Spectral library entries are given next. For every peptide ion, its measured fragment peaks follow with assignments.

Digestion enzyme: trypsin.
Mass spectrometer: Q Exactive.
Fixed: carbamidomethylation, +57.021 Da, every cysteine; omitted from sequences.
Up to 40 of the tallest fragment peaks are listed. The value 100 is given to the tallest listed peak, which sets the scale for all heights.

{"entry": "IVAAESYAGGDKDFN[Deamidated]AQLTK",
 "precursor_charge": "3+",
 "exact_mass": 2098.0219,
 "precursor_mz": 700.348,
 "peaks": [[147.1111,22,"y1"],[155.1182,9],[157.1341,7],[173.1288,10],[175.1193,7],[185.1651,100,"a2"],[199.6756,7],[201.0876,7,"internal-AE"],[213.1597,44,"b2"],[244.1302,16,"internal-DK"],[248.1609,24,"y2"],[251.1028,11,"internal-SY"],[270.1096,6],[284.1979,10,"b3"],[361.2463,13,"y3"],[392.2919,14],[392.3304,8],[554.2864,7],[560.3427,21,"y5"],[808.3873,26,"y15 2+"],[822.4384,16,"y7"],[872.4697,26],[877.3752,6],[881.4528,11],[937.4658,7,"y8"],[1039.5144,7],[1040.5227,25],[1051.5116,12],[1082.5540,8],[1100.5669,15],[1169.5612,19],[1237.6033,7,"y11"],[1294.6260,68,"y12"],[1365.6653,89,"y13"],[1367.6816,8],[1568.9396,8],[1569.1536,26],[1616.7588,11],[1815.8494,26,"y17"],[1886.8823,63,"y18"]]}
Confidence: 98%

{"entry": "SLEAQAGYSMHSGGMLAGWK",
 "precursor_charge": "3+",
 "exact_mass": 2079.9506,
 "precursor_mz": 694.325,
 "peaks": [[147.1130,19,"y1"],[155.0815,7],[157.1342,4],[159.0922,17,"imm W"],[173.0921,4,"internal-EA-CO"],[173.1287,100,"a2"],[183.0766,11,"internal-EA-H2O"],[199.9612,13],[200.1028,8,"internal-AQ"],[201.0869,4,"internal-EA"],[201.1238,35,"b2"],[268.9914,4],[274.1033,4],[311.1353,11],[330.1665,13,"b3"],[333.1923,10,"y2"],[390.2137,15,"y3"],[400.1646,4],[439.1966,4],[461.2506,6,"y4"],[522.2598,4,"y10 2+"],[588.2781,4],[631.2958,4,"y12 2+"],[675.3228,6],[719.4271,5],[776.8568,20,"y15 2+"],[819.4172,25,"y8"],[895.5045,10],[903.4935,4],[906.4501,44,"y9"],[960.4867,8],[1025.4996,6,"y10-H2O"],[1043.5085,28,"y10"],[1099.6050,23],[1174.5514,8,"y11"],[1187.5815,4],[1261.5752,12,"y12"],[1481.6626,31,"y14"],[1663.7439,19,"y16-NH3"],[1841.8558,4]]}
Confidence: 99%

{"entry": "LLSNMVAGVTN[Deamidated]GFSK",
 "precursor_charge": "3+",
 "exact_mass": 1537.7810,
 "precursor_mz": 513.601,
 "peaks": [[110.0711,9],[120.0810,15,"imm F"],[129.1024,36,"y1-H2O"],[130.0865,10,"y1-NH3"],[136.0759,100],[147.1129,15,"y1"],[199.1808,47,"a2"],[202.0822,12],[226.1195,6],[227.1755,31,"b2"],[231.0979,13],[234.1444,12,"y2"],[249.1600,8],[310.1761,24],[315.1654,8,"internal-LSN"],[333.1226,9,"internal-SNM"],[344.1282,8],[344.1830,7],[350.1353,11],[423.2606,9],[438.2350,27,"y4"],[478.2304,13],[496.2884,10],[553.2622,37,"y5"],[559.2920,12,"b5"],[572.3406,44],[591.3140,35],[602.3629,8],[653.3522,22],[654.3085,44,"y6"],[686.4272,11],[754.3779,14],[784.3899,23],[798.5061,11],[799.5107,35],[810.4036,16,"y8"],[881.4409,21,"y9"],[912.5936,7],[1553.6277,11],[1553.8887,10]]}
Confidence: 99%